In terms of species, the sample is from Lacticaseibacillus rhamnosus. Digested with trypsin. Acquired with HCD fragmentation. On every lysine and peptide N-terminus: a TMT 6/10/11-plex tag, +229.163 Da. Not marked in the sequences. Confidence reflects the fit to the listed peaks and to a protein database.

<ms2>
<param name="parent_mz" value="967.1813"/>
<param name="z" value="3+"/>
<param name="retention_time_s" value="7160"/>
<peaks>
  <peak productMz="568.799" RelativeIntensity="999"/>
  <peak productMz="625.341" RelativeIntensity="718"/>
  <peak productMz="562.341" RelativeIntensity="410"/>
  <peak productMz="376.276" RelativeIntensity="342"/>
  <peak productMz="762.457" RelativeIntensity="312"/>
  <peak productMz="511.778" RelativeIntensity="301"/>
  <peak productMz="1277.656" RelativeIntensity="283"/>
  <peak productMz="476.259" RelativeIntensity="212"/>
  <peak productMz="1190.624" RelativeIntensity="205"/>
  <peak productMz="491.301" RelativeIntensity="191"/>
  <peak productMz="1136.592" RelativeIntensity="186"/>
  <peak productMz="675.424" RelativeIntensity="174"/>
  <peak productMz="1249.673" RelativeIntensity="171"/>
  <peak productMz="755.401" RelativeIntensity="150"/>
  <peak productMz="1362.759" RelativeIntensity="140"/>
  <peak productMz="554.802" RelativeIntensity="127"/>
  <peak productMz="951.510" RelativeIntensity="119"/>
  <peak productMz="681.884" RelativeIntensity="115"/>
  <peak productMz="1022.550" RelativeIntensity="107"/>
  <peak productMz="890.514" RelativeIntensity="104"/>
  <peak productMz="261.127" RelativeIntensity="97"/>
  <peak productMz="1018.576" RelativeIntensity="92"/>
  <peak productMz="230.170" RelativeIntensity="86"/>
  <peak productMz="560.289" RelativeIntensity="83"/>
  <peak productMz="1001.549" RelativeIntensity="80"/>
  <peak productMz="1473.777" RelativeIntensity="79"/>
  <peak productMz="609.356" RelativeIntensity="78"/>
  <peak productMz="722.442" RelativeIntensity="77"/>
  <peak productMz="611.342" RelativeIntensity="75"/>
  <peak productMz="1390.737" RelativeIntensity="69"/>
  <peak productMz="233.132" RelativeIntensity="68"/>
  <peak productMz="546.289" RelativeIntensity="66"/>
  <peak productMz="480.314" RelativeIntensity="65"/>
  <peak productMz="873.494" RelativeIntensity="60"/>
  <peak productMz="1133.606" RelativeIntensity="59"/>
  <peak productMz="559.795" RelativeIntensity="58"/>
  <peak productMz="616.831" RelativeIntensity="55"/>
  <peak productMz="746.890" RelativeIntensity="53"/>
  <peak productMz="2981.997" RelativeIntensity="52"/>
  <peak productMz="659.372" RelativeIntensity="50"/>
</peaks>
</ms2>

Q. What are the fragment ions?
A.
ion	m/z
y1	376.28
y2	491.30
y3	562.34
y4	675.42
y5	762.46
y6	890.51
y7	1018.58
y8	1133.61
y9	1190.62
y10	1277.66
y11	1390.74
b2	480.31
b3	609.36
b4	722.44
b6	951.51
b6^2+	476.26
b7	1022.55
b7^2+	511.78
b8	1136.59
b8^2+	568.80
b9	1249.67
b9^2+	625.34
b10	1362.76
b10^2+	681.88
b11^2+	755.40
y6-NH3	873.49
y7-NH3	1001.55
y12-CH4SO	1473.78
b8-H2O^2+	559.80
b8-NH3^2+	560.29
b9-NH3^2+	616.83
b11-NH3^2+	746.89
IM(+15.99)-CO internal	233.13
IM(+15.99) internal	261.13
intact tag	230.17

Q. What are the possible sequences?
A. LHELNDANLIM(+15.99)ISGDQQSIADK
How sure: very high
Alternative assignments: none